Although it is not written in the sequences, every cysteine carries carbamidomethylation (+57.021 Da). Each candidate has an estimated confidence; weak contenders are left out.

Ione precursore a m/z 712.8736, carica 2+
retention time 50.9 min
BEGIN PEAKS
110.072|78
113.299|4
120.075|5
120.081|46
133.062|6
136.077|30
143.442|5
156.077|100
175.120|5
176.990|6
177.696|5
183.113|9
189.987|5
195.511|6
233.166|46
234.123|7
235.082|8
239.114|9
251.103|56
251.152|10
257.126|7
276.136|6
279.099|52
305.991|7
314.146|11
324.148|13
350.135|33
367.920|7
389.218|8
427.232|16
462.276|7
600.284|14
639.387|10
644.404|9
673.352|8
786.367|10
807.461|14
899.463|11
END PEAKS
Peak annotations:
156.077 y1 +H
257.126 y2 +T
314.146 y3 +G
427.232 y4 +L
639.387 y6 +LV
279.099 b2 +DY
350.135 b3 +A
600.284 b5 +LH
786.367 b6 +W
239.114 y2-H2O
807.461 y7-H2O
251.103 a2
251.152 internal LH
324.148 internal HW
110.072 imm. H
136.077 imm. Y
Best match: DYALHWLVLGTH
Estimated probability: 99%
Mods: none
Molecular formula: C68H97N17O17
Error: +5.5 ppm
Bonds covered: 8 of 11
Protein: Histone-binding protein RBBP7 (RBBP7, Q16576)
Residues: 59-70
Species: Homo sapiens
Observed mass: 1423.733 Da
Residues the ladder does not order: D1-Y2, L4-H5, L7-V8

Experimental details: The sample derives from Homo sapiens. The peptide ions were fragmented by HCD.